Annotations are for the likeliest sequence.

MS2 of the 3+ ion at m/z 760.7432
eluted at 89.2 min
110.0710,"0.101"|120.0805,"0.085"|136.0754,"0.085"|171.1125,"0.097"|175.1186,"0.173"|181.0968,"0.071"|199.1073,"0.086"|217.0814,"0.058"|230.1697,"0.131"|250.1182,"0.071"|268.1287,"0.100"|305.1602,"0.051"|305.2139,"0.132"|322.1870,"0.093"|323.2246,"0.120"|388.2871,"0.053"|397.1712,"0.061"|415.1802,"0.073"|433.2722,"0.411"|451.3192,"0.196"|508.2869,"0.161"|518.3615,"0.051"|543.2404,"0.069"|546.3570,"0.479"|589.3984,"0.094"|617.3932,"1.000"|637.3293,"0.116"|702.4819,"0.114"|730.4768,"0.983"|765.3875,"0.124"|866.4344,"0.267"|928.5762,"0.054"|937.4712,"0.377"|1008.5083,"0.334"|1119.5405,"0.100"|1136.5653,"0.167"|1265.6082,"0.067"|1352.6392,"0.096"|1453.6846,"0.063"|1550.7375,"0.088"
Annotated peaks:
y1+ +R 175.1186
y2+ +F 322.1870
y4+ +SV 508.2869
y5+ +E 637.3293
y6+ +Q 765.3875
y7+ +T 866.4344
y8+ +A 937.4712
y9+ +A 1008.5083
y10+ +Q 1136.5653
y11+ +E 1265.6082
y12+ +S 1352.6392
y13+ +T 1453.6846
y14+ +P 1550.7375
b1+ +(+304.21)-Q 433.2722
b2+ +L 546.3570
b3+ +A 617.3932
b4+ +L 730.4768
b6+ +PT 928.5762
y2-NH3+ 305.1602
y10-NH3+ 1119.5405
a2+ 518.3615
a3+ 589.3984
a4+ 702.4819
int. PT-CO 171.1125
int. PT-H2O 181.0968
int. PT 199.1073
int. SE 217.0814
int. PTSE 415.1802
int. PTSEQ 543.2404
immonium F 120.0805
intact tag 305.2139
Rank 1: (+304.21)-QLALPTSEQAATQESVFR
Probability: 99%
Other possibilities: none found
Calculated monoisotopic mass: 2279.2082 Da; Source protein: Ribosome biogenesis protein NOP53 (Nop53, Q8BK35); Residues the ladder does not order: S15-V16

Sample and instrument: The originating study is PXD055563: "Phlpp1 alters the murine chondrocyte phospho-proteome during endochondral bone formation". Sample source (organism): Mus musculus. Sample conditions: material: chondrocytes; extract: total protein (unenriched); fraction: 03. The proteins were cleaved with trypsin. Mass spectrometer: Orbitrap Fusion Lumos.